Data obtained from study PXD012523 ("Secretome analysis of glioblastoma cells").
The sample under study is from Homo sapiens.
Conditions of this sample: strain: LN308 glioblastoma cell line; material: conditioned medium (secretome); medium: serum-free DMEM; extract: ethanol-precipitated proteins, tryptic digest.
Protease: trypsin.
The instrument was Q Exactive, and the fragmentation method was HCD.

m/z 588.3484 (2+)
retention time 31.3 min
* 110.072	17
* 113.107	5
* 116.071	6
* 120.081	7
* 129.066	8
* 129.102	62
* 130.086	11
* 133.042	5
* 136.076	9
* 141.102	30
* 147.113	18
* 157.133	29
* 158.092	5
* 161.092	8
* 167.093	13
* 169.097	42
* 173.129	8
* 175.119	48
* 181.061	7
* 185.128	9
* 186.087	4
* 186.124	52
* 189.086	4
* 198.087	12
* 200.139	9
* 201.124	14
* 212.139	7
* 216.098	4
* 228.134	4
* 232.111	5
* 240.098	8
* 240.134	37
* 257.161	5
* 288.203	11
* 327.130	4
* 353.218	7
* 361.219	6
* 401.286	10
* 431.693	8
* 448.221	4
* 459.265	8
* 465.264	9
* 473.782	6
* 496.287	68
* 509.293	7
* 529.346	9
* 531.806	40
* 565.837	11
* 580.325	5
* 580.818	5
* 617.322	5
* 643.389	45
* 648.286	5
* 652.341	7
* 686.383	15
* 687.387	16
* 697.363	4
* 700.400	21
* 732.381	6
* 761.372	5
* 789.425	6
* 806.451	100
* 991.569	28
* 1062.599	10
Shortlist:
- LAK(cam)YNQLLR - 90%
Modified residues: carbamidomethylation on K3
Theoretical neutral mass: 1174.6822 Da
Cleavages seen: 8 of 8
Protein: Alpha-enolase (ENO1, P06733)
Protein positions: 404-412
Ion assignments: 136.076 -> Y immonium | 157.133 -> a2 | 158.092 -> y1-NH3 | 175.119 -> y1 | 185.128 -> b2 | 257.161 -> int AK(cam) | 288.203 -> y2 | 353.218 -> b3-NH3 | 401.286 -> y3 | 496.287 -> y7 2+ | 529.346 -> y4 | 531.806 -> y8 2+ | 643.389 -> y5 | 789.425 -> y6-NH3 | 806.451 -> y6 | 991.569 -> y7 | 1062.599 -> y8